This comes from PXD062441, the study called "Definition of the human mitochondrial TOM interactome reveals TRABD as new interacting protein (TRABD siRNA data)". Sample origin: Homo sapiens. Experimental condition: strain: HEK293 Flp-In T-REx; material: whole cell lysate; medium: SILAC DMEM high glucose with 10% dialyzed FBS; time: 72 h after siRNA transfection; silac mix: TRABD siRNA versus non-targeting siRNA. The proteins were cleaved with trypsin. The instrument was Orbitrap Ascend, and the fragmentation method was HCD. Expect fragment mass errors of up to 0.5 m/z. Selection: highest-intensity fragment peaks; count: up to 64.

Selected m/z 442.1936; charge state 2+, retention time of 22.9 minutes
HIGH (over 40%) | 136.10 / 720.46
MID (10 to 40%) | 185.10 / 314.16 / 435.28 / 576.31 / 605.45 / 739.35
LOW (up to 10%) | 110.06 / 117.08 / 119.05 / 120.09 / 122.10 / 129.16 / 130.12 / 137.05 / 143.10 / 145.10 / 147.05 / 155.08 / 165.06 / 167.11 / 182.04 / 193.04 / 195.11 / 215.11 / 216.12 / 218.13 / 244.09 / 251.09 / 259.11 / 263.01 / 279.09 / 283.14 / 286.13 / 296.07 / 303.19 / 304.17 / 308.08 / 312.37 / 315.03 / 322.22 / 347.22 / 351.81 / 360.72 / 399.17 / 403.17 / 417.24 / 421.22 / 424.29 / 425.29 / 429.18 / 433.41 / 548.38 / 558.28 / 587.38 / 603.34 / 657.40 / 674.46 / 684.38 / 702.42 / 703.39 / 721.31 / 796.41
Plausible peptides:
- SGYFDER[Label:13C(6)15N(4)] - very high, 99%
Share of listed intensity explained: 46% | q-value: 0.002 | Source protein: Creatine kinase U-type, mitochondrial (CKMT1A, P12532) | Precursor neutral mass: 882.373 Da
Annotation:
mz,ion
117.08,a2
136.10,Y immonium
145.10,b2
167.11,y1-18
185.10,y1
308.08,b3
314.16,y2
429.18,y3
558.28,y4-18
576.31,y4
739.35,y5
796.41,y6